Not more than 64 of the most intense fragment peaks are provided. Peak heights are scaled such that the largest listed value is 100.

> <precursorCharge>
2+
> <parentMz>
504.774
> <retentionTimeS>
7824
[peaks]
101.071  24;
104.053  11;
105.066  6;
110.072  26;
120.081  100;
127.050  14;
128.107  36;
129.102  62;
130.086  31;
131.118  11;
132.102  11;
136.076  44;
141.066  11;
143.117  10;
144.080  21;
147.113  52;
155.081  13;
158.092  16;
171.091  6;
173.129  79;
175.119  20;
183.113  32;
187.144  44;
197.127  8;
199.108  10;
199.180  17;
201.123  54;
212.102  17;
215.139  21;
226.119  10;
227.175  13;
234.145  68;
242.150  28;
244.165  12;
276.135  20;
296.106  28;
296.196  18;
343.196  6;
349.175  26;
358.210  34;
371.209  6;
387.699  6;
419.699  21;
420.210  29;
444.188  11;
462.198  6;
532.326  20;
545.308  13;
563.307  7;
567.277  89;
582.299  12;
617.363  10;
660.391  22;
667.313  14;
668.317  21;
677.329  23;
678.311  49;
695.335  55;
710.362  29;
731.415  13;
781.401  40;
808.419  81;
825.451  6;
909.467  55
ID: VTLQFADSK 99%
PTMs: none; Calculated monoisotopic mass: 1007.5288 Da; Explained intensity: 62%; Observed mass: 1007.533 Da; Residues the ladder does not order: none
Matched peaks:
y1: 147.113
y2: 234.145
y3: 349.175
y4: 420.210
y5: 567.277
y6: 695.335
y7: 808.419
y8: 909.467
b2: 201.123
y1-H2O: 129.102
y1-NH3: 130.086
y6-H2O: 677.329
y6-NH3: 678.311
b2-H2O: 183.113
b3-H2O: 296.196
a2: 173.129
TL-CO internal: 187.144
TL-H2O internal: 197.127
TL internal: 215.139
LQ internal: 242.150
QF internal: 276.135
TLQ internal: 343.196
QFAD internal: 462.198
Imm-Q: 101.071
Imm-F: 120.081

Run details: The specimen is from Homo sapiens. Recorded for this sample: fraction: 06. The experiment used HCD for fragmentation.